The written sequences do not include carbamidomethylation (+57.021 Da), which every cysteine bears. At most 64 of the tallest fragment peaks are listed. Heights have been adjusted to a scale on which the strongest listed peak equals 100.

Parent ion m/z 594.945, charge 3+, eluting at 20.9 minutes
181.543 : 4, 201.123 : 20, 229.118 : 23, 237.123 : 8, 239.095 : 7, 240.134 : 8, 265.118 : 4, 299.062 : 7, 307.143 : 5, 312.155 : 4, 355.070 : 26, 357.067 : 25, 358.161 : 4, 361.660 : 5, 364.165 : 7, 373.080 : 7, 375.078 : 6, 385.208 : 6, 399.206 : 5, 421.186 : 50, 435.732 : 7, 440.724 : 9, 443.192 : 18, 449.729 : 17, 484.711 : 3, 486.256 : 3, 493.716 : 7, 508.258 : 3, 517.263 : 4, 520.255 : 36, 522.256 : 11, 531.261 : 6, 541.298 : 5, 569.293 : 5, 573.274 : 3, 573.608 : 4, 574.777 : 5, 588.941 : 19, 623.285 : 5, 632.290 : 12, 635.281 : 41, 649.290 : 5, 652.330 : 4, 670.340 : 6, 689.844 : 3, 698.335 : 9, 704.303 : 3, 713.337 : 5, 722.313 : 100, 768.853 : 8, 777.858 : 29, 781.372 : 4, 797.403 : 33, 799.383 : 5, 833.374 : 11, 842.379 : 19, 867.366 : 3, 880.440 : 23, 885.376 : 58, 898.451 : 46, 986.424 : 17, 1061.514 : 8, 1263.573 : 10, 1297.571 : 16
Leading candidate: VEEKPDVTYSDVGGCK (0.99)
Modified residues: only the fixed ones
Chemical formula: C75H119N19O29S
Monoisotopic mass: 1781.8142 Da
Cleavages seen: 13 of 15
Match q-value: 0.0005
Protein: 26S proteasome regulatory subunit 7 (PSMC2, P35998)
Taxon: Homo sapiens
Neutral mass: 1781.813 Da
Annotated peaks:
181.543 : 4 unassigned, 201.123 : 20 a(2), 229.118 : 23 b(2), 237.123 : 8 int(TY-CO), 239.095 : 7 unassigned, 240.134 : 8 unassigned, 265.118 : 4 int(TY), 299.062 : 7 unassigned, 307.143 : 5 y(2), 312.155 : 4 int(PDV), 355.070 : 26 unassigned, 357.067 : 25 unassigned, 358.161 : 4 b(3), 361.660 : 5 y(7)^2, 364.165 : 7 y(3), 373.080 : 7 unassigned, 375.078 : 6 unassigned, 385.208 : 6 unassigned, 399.206 : 5 b(7)^2, 421.186 : 50 y(4), 435.732 : 7 unassigned, 440.724 : 9 b(8)-H2O^2, 443.192 : 18 y(8)^2, 449.729 : 17 b(8)^2, 484.711 : 3 y(9)-H2O^2, 486.256 : 3 b(4), 493.716 : 7 y(9)^2, 508.258 : 3 unassigned, 517.263 : 4 unassigned, 520.255 : 36 y(5), 522.256 : 11 b(9)-H2O^2, 531.261 : 6 b(9)^2, 541.298 : 5 unassigned, 569.293 : 5 unassigned, 573.274 : 3 unassigned, 573.608 : 4 unassigned, 574.777 : 5 b(10)^2, 588.941 : 19 parent-H2O^3, 623.285 : 5 b(11)-H2O^2, 632.290 : 12 b(11)^2, 635.281 : 41 y(6), 649.290 : 5 y(12)^2, 652.330 : 4 unassigned, 670.340 : 6 a(6), 689.844 : 3 unassigned, 698.335 : 9 b(6), 704.303 : 3 y(7)-H2O, 713.337 : 5 y(13)^2, 722.313 : 100 y(7), 768.853 : 8 y(14)-H2O^2, 777.858 : 29 y(14)^2, 781.372 : 4 unassigned, 797.403 : 33 b(7), 799.383 : 5 unassigned, 833.374 : 11 y(15)-H2O^2, 842.379 : 19 y(15)^2, 867.366 : 3 y(8)-H2O, 880.440 : 23 b(8)-H2O, 885.376 : 58 y(8), 898.451 : 46 b(8), 986.424 : 17 y(9), 1061.514 : 8 b(9), 1263.573 : 10 b(11), 1297.571 : 16 y(12)

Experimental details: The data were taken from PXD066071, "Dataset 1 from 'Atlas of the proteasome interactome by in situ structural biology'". The material is from Homo sapiens. Digestion: trypsin. Acquisition instrument: Orbitrap Eclipse.